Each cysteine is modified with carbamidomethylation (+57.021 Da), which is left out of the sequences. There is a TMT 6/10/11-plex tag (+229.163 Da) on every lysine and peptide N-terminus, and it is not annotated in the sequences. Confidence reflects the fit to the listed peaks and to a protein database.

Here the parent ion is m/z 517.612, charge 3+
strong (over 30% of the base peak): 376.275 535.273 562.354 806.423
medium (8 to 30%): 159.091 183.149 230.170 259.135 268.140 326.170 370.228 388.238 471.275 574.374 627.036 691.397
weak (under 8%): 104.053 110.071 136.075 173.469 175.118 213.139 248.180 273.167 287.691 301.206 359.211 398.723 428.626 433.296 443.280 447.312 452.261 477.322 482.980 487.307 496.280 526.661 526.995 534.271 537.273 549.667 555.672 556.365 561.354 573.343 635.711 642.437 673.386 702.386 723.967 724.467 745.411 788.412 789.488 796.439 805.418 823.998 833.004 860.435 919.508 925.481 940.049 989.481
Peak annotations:
376.275 → y1
562.354 → y2
691.397 → y3
806.423 → y4
919.508 → y5
301.206 → b1
388.238 → b2
535.273 → b3
745.411 → b5
860.435 → b6
989.481 → b7
273.167 → y2-NH3++
673.386 → y3-H2O
788.412 → y4-H2O
370.228 → b2-H2O
471.275 → b3-CH4SO
796.439 → b6-CH4SO
925.481 → b7-CH4SO
496.280 → precursor-CH4SO+++
326.170 → internal PLD
104.053 → imm M
159.091 → imm W
230.170 → cleaved tag
Proposed peptide: ASM(ox)PLDEWK
ID confidence: 99%
Modifications: oxidation on M3
Chemical formula: C64[13C]8H113N13[15N]2O20S
Calculated mass: 1549.8216 Da
Share of listed intensity explained: 64%
Cleavages seen: 8 of 8
Protein match: Elongation factor 1-gamma-like protein (CTHT_0067860, G0SGX0)
Residues: 263-271
Stretches of unproven order: none

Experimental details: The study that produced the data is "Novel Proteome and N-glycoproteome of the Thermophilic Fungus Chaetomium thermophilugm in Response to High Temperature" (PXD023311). The sample was taken from Thermochaetoides thermophila. The sample: strain: CGMCC 3.17990; material: mycelium; medium: CCM medium; time: 3 days growth; temperature: 30, 50 and 55 °C mixed in one TMT set; fraction: 1. The enzyme used for digestion was trypsin. Instrument: Q Exactive Plus (fragmentation by HCD).